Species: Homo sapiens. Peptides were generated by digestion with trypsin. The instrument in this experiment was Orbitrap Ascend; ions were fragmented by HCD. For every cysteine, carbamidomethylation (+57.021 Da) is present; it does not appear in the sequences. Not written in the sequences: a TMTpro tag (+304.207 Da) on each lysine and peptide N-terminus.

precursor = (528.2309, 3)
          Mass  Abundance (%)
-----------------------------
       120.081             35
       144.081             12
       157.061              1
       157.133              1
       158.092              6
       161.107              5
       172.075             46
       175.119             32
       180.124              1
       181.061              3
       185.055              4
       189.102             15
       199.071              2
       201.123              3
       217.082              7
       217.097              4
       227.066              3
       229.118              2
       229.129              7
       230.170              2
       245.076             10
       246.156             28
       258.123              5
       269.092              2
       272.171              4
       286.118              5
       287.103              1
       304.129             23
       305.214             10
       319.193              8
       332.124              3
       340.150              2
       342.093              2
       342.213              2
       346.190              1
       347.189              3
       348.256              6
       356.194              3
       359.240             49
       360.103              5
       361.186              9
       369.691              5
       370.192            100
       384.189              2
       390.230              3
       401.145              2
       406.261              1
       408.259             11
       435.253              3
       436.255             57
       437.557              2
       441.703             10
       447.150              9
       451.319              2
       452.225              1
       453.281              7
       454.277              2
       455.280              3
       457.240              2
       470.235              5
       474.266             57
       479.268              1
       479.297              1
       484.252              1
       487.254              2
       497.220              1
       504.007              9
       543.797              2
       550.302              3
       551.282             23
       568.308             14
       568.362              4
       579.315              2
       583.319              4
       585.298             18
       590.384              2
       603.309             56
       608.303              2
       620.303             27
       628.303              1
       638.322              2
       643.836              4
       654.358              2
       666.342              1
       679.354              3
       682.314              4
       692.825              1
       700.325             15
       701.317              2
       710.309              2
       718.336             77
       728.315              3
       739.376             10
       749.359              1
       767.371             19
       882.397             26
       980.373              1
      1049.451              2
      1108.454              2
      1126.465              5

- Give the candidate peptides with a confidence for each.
  MDS[Phospho]FDEDLAR
Posterior probability: 0.99

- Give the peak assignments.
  {"F immonium": 120.081, "y1-17": 158.092, "y1": 175.119, "y3^2": 180.124, "internal DL-28": 201.123, "internal DE-28": 217.082, "internal DE-18": 227.066, "internal DL": 229.118, "y2-17": 229.129, "internal DE": 245.076, "y2": 246.156, "whole tag": 305.214, "internal DED-18": 342.093, "y3-17": 342.213, "y3": 359.240, "internal DED": 360.103, "a1": 408.259, "b1": 436.255, "y4-17": 457.240, "y4": 474.266, "b2": 551.282, "y5-18": 585.298, "y5": 603.309, "b3-98": 620.303, "y6-18": 700.325, "y6": 718.336, "b4-98": 767.371, "b5-98": 882.397, "b5": 980.373, "y9-98": 1049.451, "b7-98": 1126.465}

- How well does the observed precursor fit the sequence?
  Since the calculated m/z is 528.2308, the error works out to +0.1 ppm.

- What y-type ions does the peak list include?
  y1, y2, y3, y4, y5 and y6.